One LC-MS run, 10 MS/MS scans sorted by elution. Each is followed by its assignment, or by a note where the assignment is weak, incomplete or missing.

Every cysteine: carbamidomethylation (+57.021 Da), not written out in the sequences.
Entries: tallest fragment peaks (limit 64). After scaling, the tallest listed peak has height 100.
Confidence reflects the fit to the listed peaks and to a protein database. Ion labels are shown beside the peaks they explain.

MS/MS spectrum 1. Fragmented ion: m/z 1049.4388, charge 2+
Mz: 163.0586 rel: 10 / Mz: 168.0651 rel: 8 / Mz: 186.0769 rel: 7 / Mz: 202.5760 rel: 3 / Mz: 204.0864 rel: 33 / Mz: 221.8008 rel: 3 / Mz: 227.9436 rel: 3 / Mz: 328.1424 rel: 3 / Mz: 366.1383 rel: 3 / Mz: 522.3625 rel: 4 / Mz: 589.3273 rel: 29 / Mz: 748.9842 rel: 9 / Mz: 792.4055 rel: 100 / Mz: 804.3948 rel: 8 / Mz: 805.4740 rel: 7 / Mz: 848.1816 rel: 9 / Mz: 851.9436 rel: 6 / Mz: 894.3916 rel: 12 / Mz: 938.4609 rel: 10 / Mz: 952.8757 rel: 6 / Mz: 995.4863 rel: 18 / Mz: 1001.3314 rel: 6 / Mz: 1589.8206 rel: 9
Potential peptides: unassigned

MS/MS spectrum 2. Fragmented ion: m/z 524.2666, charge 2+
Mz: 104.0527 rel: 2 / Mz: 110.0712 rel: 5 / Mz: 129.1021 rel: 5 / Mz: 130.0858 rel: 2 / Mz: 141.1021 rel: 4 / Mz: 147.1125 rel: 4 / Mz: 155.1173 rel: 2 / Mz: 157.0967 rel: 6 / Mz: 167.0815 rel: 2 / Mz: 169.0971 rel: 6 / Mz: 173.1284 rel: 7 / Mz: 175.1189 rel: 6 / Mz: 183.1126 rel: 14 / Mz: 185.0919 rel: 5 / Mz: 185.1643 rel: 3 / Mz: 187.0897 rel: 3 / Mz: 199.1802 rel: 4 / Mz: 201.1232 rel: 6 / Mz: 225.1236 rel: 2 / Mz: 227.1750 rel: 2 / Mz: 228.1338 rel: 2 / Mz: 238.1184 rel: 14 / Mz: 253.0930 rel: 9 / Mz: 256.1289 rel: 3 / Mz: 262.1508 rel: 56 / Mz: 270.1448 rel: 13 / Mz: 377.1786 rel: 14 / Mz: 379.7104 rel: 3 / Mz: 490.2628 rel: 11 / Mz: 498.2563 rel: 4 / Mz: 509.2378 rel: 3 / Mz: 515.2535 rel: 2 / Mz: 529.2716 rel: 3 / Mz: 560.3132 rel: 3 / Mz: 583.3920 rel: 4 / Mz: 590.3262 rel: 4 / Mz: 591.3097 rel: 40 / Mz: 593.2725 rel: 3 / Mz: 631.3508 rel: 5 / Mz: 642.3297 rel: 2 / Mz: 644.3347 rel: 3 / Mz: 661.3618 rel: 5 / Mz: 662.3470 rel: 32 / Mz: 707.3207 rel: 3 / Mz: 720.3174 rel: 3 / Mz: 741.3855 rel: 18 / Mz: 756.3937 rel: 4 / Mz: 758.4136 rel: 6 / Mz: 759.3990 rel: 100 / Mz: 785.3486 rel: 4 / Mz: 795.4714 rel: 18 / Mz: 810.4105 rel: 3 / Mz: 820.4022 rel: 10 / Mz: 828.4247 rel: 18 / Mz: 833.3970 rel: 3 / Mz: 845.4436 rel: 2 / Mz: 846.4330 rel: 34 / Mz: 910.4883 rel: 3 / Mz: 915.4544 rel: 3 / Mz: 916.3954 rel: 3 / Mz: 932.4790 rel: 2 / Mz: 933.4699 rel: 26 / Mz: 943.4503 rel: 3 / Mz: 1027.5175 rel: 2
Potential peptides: no reliable match

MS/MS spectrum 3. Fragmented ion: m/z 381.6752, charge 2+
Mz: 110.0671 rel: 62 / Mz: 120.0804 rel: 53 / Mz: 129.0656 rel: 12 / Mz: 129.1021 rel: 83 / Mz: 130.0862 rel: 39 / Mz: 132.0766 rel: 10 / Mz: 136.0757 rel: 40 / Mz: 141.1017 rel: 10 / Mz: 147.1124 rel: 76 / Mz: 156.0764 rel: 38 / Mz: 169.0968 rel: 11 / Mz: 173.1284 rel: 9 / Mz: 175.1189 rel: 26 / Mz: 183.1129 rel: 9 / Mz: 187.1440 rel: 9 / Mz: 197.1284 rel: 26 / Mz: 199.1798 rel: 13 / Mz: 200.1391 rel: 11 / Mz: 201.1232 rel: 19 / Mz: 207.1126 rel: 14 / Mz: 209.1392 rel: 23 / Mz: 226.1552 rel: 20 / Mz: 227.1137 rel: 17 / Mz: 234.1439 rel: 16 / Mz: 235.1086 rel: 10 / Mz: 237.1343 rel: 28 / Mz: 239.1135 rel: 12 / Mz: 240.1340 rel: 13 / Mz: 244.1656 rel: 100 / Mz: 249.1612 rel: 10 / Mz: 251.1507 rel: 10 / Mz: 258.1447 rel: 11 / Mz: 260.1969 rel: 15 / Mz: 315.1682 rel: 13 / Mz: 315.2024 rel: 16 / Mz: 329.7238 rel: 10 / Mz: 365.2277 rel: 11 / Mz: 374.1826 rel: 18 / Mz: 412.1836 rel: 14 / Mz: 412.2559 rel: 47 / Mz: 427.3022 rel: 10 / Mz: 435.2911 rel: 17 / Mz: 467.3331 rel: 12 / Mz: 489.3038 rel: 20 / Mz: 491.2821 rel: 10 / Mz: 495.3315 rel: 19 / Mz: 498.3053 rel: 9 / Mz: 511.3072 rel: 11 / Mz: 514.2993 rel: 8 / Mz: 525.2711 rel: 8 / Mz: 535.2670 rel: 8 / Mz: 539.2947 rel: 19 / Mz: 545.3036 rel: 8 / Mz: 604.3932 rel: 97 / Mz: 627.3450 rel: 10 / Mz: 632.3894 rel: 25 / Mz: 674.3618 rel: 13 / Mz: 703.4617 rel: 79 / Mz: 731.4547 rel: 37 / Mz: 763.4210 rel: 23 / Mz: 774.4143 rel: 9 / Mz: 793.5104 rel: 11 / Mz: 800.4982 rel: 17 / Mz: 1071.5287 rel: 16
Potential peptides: unidentified

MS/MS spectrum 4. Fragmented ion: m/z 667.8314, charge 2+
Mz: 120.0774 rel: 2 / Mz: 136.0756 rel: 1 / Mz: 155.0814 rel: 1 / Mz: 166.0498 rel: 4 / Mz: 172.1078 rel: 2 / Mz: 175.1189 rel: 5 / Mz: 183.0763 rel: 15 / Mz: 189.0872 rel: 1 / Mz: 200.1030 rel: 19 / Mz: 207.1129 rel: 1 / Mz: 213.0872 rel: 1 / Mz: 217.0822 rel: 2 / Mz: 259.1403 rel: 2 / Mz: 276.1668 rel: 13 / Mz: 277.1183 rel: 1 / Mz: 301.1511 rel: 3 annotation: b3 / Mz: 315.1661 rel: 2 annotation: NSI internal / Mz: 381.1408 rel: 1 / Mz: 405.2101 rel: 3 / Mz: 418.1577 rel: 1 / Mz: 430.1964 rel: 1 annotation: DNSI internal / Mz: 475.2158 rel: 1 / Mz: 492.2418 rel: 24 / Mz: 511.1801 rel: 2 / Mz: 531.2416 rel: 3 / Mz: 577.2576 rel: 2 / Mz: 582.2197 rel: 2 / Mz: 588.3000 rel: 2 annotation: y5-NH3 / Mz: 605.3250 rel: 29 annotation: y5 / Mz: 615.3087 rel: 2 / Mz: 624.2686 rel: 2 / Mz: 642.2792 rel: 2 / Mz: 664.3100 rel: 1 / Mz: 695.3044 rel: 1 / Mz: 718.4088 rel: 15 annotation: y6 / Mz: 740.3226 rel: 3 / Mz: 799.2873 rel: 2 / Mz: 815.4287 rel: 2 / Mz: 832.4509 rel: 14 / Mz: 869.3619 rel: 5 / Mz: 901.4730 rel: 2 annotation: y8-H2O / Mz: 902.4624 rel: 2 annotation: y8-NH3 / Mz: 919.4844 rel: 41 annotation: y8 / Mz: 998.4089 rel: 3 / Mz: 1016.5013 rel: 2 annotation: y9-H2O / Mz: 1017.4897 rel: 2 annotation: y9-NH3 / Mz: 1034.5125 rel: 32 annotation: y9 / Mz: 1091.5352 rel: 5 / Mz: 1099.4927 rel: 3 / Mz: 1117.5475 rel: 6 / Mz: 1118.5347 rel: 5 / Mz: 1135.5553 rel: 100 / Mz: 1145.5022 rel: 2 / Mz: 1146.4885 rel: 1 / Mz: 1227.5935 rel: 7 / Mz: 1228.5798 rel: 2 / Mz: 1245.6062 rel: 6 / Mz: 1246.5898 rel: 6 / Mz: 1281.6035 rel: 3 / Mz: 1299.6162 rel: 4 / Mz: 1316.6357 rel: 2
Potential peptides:
1. GKDDNSITNDKK - 0.55

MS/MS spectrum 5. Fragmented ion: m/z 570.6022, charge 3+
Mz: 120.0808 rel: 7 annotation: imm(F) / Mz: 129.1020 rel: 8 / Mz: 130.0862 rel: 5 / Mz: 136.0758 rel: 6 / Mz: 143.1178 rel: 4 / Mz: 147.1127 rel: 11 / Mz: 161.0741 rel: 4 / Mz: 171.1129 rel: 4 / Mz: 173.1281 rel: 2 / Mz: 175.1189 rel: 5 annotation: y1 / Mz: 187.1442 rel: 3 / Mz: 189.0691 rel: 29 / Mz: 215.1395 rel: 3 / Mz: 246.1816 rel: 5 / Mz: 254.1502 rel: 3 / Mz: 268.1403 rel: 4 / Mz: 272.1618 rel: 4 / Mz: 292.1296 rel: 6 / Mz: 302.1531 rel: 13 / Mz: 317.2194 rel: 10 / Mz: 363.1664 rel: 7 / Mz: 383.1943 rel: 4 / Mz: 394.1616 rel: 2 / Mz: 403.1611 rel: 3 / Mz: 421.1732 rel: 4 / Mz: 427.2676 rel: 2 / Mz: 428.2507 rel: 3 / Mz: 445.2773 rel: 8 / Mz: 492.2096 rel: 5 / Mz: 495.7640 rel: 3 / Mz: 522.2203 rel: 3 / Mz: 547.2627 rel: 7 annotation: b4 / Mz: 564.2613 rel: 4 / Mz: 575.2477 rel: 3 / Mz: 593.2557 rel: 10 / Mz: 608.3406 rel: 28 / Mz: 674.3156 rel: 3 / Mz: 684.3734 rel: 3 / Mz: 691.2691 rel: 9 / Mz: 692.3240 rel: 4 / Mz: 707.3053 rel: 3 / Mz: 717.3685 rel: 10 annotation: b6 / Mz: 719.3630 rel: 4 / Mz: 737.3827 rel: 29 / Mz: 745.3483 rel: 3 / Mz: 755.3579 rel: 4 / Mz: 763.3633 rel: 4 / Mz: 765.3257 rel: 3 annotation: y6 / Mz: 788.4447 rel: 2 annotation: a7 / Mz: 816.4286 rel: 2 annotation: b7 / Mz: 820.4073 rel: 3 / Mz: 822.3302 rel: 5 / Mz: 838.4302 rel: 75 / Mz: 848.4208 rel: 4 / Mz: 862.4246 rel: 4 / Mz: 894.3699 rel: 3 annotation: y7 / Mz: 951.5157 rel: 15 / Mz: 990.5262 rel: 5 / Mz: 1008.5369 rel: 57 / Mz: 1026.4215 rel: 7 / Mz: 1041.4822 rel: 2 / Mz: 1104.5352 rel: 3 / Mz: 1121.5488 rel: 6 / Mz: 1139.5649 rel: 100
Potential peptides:
1. RFQDIGVENSEEMR - 0.90
Modifications: none | Molecular formula: C70H112N22O26S | Bond coverage: 5 of 13 | Residues the ladder does not order: R1-D4, I5-G6, N9-M13
Probable second peptide in the scan: MGLTEYQAVK, 2+, precursor 570.29. Ions: y1 at 147.11; b2 at 189.07; y2 at 246.18; b3 at 302.15; y3 at 317.22; y4 at 445.28; y5 at 608.34; y6 at 737.38; y7 at 838.43; y8 at 951.52; y9 at 1008.54

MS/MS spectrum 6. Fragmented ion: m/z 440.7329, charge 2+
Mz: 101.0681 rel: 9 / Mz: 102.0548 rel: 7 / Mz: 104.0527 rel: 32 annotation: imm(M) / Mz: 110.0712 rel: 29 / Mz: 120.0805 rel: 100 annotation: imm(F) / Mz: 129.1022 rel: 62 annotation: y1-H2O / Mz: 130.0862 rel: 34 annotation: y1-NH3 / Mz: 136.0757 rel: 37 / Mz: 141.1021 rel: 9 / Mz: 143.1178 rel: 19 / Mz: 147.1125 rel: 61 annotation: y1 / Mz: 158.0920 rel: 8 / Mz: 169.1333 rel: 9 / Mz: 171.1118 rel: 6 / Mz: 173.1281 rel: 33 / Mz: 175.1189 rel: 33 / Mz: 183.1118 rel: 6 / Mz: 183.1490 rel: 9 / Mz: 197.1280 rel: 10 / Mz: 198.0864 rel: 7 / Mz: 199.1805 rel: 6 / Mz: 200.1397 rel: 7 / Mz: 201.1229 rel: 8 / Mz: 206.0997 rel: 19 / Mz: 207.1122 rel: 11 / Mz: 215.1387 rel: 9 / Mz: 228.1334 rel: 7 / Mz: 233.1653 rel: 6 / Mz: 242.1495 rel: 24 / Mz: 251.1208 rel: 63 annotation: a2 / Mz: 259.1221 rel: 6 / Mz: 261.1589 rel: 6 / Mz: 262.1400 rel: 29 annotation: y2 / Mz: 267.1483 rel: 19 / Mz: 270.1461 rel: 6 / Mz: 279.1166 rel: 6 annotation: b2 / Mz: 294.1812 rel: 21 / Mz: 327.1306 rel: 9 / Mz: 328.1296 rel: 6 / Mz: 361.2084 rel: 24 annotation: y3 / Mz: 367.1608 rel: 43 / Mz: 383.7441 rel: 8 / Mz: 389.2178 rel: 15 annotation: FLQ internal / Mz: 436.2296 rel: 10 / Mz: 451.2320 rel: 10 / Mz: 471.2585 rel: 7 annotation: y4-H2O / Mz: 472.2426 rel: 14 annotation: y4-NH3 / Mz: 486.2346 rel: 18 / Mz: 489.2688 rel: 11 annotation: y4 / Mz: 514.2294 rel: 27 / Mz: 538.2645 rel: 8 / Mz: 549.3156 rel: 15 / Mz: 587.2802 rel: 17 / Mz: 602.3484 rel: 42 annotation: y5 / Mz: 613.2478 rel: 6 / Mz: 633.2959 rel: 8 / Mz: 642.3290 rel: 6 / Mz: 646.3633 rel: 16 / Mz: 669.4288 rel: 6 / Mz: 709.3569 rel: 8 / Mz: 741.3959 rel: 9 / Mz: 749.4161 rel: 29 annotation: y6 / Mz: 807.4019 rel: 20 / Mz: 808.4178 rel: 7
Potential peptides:
1. MFLQVDK - 0.98
Modifications: none | Molecular formula: C40H65N9O11S | Bond coverage: 6 of 6 | Residues the ladder does not order: none

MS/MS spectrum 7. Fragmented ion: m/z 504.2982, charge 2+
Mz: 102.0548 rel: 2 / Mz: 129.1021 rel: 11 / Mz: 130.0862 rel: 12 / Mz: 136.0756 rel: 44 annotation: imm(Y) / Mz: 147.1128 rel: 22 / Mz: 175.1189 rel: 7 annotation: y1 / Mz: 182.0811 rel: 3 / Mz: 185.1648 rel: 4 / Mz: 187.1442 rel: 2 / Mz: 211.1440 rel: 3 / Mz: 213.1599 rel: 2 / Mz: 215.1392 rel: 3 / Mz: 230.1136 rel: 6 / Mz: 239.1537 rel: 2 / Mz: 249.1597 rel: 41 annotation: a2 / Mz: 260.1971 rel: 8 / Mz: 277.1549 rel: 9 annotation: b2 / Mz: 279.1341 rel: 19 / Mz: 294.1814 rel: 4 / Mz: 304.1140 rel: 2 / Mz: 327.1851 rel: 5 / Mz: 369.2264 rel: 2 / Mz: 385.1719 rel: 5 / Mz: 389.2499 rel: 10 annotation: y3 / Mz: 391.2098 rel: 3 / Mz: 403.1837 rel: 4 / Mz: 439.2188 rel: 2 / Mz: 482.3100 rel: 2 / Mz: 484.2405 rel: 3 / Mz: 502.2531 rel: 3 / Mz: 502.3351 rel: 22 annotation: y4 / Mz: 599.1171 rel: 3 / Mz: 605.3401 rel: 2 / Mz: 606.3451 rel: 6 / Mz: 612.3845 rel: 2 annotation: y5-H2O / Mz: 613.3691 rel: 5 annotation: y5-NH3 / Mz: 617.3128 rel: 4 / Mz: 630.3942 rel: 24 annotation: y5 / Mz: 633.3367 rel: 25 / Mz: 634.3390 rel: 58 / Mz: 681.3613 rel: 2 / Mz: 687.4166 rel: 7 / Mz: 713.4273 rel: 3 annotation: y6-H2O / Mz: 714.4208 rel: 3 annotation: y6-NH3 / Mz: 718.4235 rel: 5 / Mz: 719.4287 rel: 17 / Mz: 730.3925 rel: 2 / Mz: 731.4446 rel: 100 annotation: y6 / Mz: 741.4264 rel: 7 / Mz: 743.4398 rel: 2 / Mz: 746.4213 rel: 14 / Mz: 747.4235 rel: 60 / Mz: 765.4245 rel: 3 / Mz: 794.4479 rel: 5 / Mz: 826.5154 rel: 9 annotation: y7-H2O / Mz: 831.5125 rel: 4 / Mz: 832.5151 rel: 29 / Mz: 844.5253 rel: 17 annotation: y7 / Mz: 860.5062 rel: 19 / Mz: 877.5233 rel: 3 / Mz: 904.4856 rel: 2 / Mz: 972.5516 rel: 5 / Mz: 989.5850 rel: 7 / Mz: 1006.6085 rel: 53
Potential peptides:
1. YLTQLTIR - 0.98
Modifications: none | Molecular formula: C46H78N12O13 | Bond coverage: 6 of 7 | Residues the ladder does not order: T6-I7

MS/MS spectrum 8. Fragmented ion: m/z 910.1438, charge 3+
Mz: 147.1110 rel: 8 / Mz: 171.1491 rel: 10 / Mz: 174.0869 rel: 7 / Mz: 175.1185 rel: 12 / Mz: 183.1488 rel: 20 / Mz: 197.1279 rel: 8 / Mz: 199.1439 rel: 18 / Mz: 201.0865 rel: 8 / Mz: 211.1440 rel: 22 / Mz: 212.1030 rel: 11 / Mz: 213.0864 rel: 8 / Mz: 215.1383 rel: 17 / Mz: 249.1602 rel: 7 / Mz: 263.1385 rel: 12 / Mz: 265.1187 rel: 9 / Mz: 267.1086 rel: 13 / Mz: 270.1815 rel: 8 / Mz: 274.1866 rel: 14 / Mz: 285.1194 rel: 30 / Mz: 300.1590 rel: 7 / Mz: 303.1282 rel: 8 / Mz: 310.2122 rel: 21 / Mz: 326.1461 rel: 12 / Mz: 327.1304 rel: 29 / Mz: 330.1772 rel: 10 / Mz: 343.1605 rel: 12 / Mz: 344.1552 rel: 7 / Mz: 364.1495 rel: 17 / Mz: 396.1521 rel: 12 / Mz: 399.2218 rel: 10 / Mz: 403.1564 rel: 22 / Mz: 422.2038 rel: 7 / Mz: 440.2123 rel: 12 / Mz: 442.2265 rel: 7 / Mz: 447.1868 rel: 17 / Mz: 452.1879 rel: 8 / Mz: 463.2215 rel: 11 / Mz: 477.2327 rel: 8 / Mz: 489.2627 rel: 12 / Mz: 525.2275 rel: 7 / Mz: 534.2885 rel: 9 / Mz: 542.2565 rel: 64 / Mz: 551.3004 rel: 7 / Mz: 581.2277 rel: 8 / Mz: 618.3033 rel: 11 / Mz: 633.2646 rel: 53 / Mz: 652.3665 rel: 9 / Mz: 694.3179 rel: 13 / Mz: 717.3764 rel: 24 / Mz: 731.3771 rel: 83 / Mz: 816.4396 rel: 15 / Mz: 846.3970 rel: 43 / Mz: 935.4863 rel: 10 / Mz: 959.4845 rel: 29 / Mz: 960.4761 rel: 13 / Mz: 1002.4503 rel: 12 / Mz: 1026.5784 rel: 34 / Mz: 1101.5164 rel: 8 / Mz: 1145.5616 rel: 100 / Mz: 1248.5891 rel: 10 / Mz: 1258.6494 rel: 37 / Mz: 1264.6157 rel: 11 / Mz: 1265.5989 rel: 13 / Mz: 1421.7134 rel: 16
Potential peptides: not identified

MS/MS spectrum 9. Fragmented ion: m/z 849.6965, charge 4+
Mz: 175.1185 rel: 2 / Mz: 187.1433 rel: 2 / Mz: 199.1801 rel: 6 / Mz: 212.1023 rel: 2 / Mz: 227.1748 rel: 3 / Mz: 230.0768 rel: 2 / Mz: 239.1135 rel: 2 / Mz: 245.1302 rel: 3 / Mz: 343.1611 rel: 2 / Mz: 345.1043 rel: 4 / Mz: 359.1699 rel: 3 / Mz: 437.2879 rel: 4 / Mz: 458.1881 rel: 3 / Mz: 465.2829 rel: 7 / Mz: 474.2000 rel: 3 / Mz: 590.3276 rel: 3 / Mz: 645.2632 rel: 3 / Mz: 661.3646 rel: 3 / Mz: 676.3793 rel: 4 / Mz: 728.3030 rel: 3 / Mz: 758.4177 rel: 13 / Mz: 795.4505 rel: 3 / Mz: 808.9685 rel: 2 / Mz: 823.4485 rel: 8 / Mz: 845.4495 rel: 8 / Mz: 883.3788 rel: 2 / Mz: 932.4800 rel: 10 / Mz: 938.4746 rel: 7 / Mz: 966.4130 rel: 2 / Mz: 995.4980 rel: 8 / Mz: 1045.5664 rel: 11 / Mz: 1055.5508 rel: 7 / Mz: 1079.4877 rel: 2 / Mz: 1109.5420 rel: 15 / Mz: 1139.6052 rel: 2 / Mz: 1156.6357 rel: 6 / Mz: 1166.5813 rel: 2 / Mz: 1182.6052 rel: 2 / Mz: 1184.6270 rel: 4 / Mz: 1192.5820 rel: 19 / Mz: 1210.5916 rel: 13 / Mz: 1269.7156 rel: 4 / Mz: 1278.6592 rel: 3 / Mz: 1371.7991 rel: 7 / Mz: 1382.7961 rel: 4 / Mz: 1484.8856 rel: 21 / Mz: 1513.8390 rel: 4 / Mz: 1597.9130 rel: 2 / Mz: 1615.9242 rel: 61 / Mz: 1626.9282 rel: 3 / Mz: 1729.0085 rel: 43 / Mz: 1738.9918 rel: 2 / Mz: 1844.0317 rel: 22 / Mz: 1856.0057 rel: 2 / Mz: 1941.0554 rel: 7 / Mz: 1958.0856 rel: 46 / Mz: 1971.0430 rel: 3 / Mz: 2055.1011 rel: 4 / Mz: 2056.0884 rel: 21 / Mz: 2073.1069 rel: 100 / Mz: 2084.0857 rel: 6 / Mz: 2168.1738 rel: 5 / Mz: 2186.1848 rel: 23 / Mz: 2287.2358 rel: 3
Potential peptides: unassigned

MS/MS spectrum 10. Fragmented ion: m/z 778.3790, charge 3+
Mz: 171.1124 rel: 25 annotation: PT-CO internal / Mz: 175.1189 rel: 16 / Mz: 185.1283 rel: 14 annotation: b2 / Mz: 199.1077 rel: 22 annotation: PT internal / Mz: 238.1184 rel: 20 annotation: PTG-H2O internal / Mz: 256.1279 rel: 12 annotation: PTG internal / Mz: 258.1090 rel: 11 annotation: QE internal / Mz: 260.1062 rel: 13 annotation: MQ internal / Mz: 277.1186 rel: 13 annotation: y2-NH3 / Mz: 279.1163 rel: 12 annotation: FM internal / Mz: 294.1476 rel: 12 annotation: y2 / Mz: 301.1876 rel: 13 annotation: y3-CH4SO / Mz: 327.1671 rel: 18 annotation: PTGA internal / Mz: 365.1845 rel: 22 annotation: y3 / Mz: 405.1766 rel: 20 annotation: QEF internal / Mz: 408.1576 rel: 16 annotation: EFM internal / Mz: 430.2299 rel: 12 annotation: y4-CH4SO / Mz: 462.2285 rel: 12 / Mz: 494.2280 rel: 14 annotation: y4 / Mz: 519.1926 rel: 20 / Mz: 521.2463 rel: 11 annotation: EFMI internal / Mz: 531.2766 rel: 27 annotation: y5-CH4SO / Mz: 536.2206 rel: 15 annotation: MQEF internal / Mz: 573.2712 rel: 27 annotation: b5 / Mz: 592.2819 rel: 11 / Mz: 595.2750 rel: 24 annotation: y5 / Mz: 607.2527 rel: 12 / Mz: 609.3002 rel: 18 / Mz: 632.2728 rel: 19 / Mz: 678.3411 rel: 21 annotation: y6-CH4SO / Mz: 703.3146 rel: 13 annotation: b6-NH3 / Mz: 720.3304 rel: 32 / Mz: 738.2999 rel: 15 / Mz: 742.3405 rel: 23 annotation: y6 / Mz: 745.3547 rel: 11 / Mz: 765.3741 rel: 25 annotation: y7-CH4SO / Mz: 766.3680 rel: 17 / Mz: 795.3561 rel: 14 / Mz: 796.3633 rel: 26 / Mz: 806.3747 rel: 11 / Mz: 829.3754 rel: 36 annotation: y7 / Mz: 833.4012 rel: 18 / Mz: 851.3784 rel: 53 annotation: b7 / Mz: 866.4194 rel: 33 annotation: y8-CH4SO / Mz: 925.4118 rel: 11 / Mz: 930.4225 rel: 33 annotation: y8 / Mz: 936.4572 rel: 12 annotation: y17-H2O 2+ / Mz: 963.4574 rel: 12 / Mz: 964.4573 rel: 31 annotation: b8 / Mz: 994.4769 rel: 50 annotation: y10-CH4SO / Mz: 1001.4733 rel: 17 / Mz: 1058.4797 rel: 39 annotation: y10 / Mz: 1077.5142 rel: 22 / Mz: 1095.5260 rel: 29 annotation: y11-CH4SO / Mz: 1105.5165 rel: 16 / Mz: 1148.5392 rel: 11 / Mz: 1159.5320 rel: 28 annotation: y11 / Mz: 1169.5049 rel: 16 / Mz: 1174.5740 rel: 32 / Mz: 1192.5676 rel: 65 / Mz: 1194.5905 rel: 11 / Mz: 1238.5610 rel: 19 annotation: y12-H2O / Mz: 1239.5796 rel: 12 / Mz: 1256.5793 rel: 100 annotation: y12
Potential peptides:
1. LAMQEFMILPTGATSFTEAM[+15.9949]K - 0.99
Modifications: oxidation on M20 | Molecular formula: C103H165N23O32S3 | Bond coverage: 14 of 20 | Residues the ladder does not order: L1-A2, M3-E5, F6-M7, G12-A13, M20-K21

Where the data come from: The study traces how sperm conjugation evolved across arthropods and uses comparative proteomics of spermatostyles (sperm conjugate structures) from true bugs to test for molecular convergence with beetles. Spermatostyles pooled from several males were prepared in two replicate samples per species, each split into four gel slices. The sample: organism: Cuerna striata; material: spermatostyles (pooled from several males); extract: SDS-PAGE gel slice, in-gel tryptic digest; fraction: gel slice 2. Digested with trypsin. Mass spectrometer used: Orbitrap Fusion Lumos.